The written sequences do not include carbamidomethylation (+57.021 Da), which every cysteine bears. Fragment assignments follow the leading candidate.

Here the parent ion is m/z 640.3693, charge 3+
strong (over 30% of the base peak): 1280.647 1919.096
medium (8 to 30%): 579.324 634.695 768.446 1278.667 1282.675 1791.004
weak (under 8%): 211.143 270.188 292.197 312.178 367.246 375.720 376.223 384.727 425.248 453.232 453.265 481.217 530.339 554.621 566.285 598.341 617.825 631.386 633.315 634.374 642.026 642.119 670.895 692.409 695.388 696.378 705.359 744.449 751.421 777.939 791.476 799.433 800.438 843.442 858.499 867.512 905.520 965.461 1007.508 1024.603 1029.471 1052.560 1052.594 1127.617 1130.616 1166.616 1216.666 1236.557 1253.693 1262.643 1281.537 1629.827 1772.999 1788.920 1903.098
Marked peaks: 530.339 -> y4, 631.386 -> y5, 768.446 -> y6, 384.727 -> y6^2, 867.512 -> y7, 670.895 -> y11^2, 211.143 -> b2, 367.246 -> b3, 579.324 -> b5, 692.409 -> b6, 791.476 -> b7, 905.520 -> b8, 453.265 -> b8^2, 1052.594 -> b9, 695.388 -> b12^2, 1772.999 -> b15, 751.421 -> y6-17, 375.720 -> y6-18^2, 425.248 -> y7-18^2, 800.438 -> b14-17^2, 634.374 -> precursor-18^3, 634.695 -> precursor-17^3, 1919.096 -> precursor
Peptide call: PIRPDIVNFVHTNLRK
How sure: 99%
Modified residues: none | Elemental formula: C87H143N27O22 | Precursor mass error: -2.1 ppm | Share of listed intensity explained: 56% | Bonds covered: 11 of 15 | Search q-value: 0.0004 | Protein: Large ribosomal subunit protein uL4 (RPL4, P36578) | Species: Homo sapiens | Neutral mass: 1918.086 Da | Stretches of unproven order: P1-I2, P4-D5, N13-R15

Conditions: Taxon: Homo sapiens. The sample: strain: Caco-2; material: cells. Peptides were produced with trypsin as the protease. Note that the instrument was Q Exactive. Peaks come from MaxQuant's processed lists, in which most multiply charged fragments are given as 1+.